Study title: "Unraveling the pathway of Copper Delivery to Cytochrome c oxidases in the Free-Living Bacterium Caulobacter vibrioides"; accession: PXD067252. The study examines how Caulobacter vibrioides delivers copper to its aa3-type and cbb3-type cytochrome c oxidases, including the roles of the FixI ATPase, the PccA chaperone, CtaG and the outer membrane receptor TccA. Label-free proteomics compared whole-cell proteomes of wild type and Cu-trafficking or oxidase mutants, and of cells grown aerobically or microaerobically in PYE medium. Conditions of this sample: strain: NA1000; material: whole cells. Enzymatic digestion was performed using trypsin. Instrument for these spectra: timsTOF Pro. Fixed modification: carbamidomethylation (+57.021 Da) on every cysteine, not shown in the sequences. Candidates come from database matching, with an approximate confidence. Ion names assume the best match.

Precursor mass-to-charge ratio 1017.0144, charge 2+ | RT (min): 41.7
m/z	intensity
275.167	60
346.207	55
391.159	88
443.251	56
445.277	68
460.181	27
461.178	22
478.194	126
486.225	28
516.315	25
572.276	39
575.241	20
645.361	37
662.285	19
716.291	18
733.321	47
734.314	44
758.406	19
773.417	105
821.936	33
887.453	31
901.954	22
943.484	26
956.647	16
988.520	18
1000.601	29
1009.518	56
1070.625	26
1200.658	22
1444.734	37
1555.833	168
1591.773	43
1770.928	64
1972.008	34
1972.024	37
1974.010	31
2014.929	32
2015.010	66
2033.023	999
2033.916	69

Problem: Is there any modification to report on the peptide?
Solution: Yes, it bears deamidation on Q14.

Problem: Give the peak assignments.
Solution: 275.17 y3 +AGK, 346.21 y4 +A, 445.28 y5 +V, 516.32 y6 +A, 645.36 y7 +Q(+0.98), 773.42 y8 +Q, 1070.63 y11 +ALL, 1555.83 y16, 821.94 y17^2 +S, 1770.93 y18 +Q, 943.48 y19^2 +D, 391.16 b3 +FDQ, 478.19 b4 +S, 575.24 b5 +P, 662.29 b6 +S, 733.32 b7 +A, 460.18 b4-H2O, 716.29 b7-NH3, 2033.02 parent

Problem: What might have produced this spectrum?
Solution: FDQSPSATEALLQQ(+0.98)AVAAGK (strong, 90%); FDQSPSATEALLQ(+0.98)QAVAAGK (very weak, 10%)
Localization is not certain.

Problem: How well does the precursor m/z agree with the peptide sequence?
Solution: Referenced to the computed m/z of 1017.0129, the error is +1.4 ppm.